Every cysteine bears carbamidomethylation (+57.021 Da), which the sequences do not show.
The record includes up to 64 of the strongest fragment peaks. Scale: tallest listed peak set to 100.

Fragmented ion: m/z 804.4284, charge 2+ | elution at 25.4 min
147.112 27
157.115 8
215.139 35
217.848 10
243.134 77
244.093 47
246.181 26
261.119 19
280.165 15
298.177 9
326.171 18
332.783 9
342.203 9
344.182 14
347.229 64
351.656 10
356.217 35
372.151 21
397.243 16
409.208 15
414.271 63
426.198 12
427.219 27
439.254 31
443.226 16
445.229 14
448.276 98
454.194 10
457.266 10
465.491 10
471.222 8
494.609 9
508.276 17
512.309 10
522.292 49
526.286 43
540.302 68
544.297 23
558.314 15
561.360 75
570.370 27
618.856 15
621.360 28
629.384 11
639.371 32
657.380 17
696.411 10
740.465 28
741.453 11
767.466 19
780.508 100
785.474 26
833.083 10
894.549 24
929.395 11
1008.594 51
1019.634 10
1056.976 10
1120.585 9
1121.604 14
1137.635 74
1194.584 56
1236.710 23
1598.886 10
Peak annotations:
147.11 y1
414.27 y4
570.37 y5
780.51 y7
894.55 y8
1008.59 y9
1137.64 y10
1236.71 y11
618.86 y11²⁺
244.09 b3
372.15 b4
471.22 b5
1194.58 b11
397.24 y4-NH3
454.19 b5-NH3
443.23 a5
Top hit: GADQVENNPLRPGLK 0.99
PTMs: none; Molecular formula: C68H114N22O23; Theoretical neutral mass: 1606.8427 Da; Mass error: -0.3 ppm; Cleavages seen: 9 of 14; From protein: Glycoside hydrolase family 92 (Fjoh_2041, A5FI93); Taxon: Flavobacterium johnsoniae

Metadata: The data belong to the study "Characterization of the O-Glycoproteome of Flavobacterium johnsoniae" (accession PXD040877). The analysed material came from Flavobacterium johnsoniae UW101. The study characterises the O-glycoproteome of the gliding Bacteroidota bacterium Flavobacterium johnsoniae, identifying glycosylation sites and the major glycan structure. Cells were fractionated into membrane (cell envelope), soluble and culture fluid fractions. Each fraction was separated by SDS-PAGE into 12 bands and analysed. Recorded for this sample: strain: UW101; extract: SDS-PAGE gel bands, trypsin digest. The proteins underwent trypsin digestion. Measured on Orbitrap Fusion Lumos.